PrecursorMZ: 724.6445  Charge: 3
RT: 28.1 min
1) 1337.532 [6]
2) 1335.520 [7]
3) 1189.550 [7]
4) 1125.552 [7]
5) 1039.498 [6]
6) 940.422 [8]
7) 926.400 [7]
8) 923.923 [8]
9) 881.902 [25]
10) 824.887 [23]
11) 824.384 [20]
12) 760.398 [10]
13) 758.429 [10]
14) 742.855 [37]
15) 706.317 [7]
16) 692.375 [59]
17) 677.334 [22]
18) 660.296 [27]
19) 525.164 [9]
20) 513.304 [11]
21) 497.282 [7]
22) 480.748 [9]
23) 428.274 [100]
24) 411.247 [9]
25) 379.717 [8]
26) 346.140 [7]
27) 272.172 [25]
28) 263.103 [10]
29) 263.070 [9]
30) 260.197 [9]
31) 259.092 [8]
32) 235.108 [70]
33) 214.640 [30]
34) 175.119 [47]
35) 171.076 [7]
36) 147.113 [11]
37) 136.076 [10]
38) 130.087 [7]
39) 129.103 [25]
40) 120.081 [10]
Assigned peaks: {"y1": 175.12, "y3": 428.27, "y3 2+": 214.64, "y6": 758.43, "y6 2+": 379.72, "y8 2+": 480.75, "y12 2+": 677.33, "y13 2+": 742.86, "y14 2+": 824.38, "y15 2+": 881.90, "b2": 263.10, "b4": 525.16, "y3-NH3": 411.25, "b3-CH4SO": 346.14, "a2": 235.11, "int M(+15.99)D": 263.07, "int KDPR": 497.28, "F immonium": 120.08, "Y immonium": 136.08, "y14 2+ iso1": 824.89}
First choice: DFM(+15.99)DYMGAQHSDSKDPRR
Conf.: confident, 99%
Protein: Ribosomal oxygenase 1 (RIOX1, Q9H6W3)
Position in protein: 457-474
Observed mass: 2170.912 Da
Order not fixed by the main ion series: D1-F2, G7-H10, S11-D12, S13-D15, P16-R17

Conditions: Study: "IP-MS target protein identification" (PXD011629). Sample conditions: material: SDS-PAGE gel band of immunoprecipitate; treatment: immunoprecipitation with monoclonal antibody; extract: antibody pull-down, in-gel digest. Protein digestion was performed with trypsin. Dissociation method: HCD.